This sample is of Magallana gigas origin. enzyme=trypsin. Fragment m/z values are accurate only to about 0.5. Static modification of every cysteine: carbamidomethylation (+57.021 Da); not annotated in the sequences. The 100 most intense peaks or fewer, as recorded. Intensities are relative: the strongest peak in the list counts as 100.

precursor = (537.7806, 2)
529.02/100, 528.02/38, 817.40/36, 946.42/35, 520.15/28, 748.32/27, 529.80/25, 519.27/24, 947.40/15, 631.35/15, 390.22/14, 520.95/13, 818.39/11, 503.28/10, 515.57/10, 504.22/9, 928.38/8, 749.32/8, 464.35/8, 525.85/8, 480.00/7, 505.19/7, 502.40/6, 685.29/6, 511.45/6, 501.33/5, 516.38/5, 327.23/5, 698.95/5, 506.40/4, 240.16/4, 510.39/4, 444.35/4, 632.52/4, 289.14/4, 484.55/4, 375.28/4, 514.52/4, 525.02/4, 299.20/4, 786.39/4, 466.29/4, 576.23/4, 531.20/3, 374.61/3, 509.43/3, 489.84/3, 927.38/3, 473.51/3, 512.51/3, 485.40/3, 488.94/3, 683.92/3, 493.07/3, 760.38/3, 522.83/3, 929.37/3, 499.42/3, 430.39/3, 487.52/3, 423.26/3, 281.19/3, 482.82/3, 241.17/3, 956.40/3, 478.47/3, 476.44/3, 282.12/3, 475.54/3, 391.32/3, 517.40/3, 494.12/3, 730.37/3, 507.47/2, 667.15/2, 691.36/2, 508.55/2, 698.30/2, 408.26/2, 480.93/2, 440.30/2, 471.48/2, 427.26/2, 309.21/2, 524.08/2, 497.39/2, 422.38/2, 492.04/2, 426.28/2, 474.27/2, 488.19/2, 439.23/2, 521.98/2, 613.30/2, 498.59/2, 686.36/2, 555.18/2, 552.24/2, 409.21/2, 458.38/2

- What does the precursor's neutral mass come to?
  Take the m/z, subtract 1.00728, multiply what remains by 2, and you get 1073.547 Da.

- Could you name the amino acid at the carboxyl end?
  Arginine, symbol R.

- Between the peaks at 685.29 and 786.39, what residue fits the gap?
  The gap is 101.10, which matches threonine (T), residue mass 101.05.

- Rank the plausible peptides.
  - KEGEQITGGR (99%)

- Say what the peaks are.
  529.02 is p-H2O 2+ | 817.40 is y8 | 946.42 is y9 | 947.40 is y9 isotope | 631.35 is y6 | 390.22 is y4 | 818.39 is y8 isotope | 503.28 is y5 | 928.38 is y9-H2O | 685.29 is b6 | 240.16 is b2-H2O | 632.52 is y6 isotope | 289.14 is y3 | 786.39 is b7 | 760.38 is y7 | 391.32 is y4 isotope | 427.26 is b4-NH3 | 426.28 is b4-H2O | 613.30 is y6-H2O | 686.36 is b6 isotope | 555.18 is b5-NH3

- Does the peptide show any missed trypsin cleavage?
  missed=1; after K1.

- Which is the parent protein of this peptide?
  Neuroglian (A0A8W8M0R5), residues 551 to 560 (other genes whose proteins hold it: 2).

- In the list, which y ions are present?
  y3, y4, y5, y6, y7, y8 and y9.